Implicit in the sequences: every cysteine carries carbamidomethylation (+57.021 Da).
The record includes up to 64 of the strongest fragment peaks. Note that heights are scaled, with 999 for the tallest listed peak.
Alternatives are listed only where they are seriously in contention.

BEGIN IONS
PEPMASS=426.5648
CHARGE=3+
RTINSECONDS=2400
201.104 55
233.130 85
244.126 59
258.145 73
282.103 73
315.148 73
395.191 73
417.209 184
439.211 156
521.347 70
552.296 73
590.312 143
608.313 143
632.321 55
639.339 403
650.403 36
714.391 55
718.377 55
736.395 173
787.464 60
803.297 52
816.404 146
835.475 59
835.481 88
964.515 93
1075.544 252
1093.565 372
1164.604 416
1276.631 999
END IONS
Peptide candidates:
  LAEEGEQFVKK (0.99)
Mods: none
Chemical formula: C57H92N14O19
Monoisotopic mass: 1276.6663 Da
Precursor error: +4.9 ppm
Cleavages seen: 5 of 10
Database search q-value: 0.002
Protein: Sterol carrier protein 2-like (LOC108715604, A0A8J1KJD2)
Position in protein: 37-47
Organism: Xenopus laevis
Measured neutral mass: 1276.673 Da
Peak identities: 521.347 y4, 835.475 y7, 964.515 y8, 1093.565 y9, 1164.604 y10, 1075.544 y9-H2O

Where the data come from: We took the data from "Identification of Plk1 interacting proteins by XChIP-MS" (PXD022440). The biological source of the sample is Xenopus laevis. The study asks which chromatin-bound and nuclear proteins interact with Polo-like kinase 1 during unperturbed DNA replication in Xenopus egg extracts. Sperm nuclei replicated in extract for 15 or 60 minutes were cross-linked, their chromatin was sheared, and it was immunoprecipitated with anti-Plk1 or pre-immune control serum before shotgun proteomics. Sample conditions: material: chromatin immunoprecipitate from sperm nuclei replicated in egg extract; extract: formaldehyde cross-linked chromatin immunoprecipitation, in-gel tryptic digest. The protein sample was treated with trypsin for digestion. MS/MS acquired on TripleTOF 4600.